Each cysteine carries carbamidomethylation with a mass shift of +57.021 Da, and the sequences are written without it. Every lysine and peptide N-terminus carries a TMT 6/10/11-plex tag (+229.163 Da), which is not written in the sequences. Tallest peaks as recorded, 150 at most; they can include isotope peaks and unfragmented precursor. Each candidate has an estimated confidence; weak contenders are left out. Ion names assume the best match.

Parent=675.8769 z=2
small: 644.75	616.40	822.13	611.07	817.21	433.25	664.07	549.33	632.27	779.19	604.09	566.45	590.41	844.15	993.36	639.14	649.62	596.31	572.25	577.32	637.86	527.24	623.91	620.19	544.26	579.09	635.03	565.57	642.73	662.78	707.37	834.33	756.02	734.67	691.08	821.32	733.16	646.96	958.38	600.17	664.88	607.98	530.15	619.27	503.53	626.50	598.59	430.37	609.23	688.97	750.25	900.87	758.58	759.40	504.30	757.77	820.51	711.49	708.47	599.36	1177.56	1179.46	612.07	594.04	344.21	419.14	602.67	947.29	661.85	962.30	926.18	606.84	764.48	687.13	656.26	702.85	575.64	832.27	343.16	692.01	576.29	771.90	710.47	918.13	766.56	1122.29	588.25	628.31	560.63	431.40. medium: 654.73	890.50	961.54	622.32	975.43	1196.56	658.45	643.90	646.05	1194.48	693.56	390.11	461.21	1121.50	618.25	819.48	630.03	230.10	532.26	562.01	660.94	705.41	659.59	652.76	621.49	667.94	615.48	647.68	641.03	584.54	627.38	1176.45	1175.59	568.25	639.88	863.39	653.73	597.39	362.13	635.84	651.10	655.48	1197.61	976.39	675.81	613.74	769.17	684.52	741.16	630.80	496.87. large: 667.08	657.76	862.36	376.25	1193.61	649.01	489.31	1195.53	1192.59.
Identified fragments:
| m/z | ion |
|---|---|
| 376.25 | y1 |
| 489.31 | y2 |
| 705.41 | y4 |
| 819.48 | y5 |
| 890.50 | y6 |
| 961.54 | y7 |
| 390.11 | b1 |
| 461.21 | b2 |
| 532.26 | b3 |
| 862.36 | b6 |
| 975.43 | b7 |
| 958.38 | b7-NH3 |
| 362.13 | a1 |
| 433.25 | a2 |
| 834.33 | a6 |
| 618.25 | y3 or a4 |
| 667.08 | precursor-H2O²⁺ |
| 820.51 | y5 iso1 |
| 863.39 | b6 iso1 |
| 976.39 | b7 iso1 |
Top candidate: CAANSEIK
Estimated confidence: 0.99
Modified residues: only the fixed ones
Chemical formula: C51[13C]8H101N13[15N]2O18S
Cleavages seen: 6 of 7
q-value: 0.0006
Protein: Zinc finger protein 638 (Zfp638, Q3TZK9)
Position in protein: 808-815
Organism: Mus musculus
Observed mass: 1349.739 Da
Order not fixed by the main ion series: S5-E6

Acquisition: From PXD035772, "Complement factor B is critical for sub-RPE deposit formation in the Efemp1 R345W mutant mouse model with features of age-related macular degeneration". Sample species: Mus musculus. Protease used: trypsin. Fragment spectra were generated by CID and measured on Orbitrap Fusion Lumos. The fragment scans are low resolution (about ±0.5 m/z).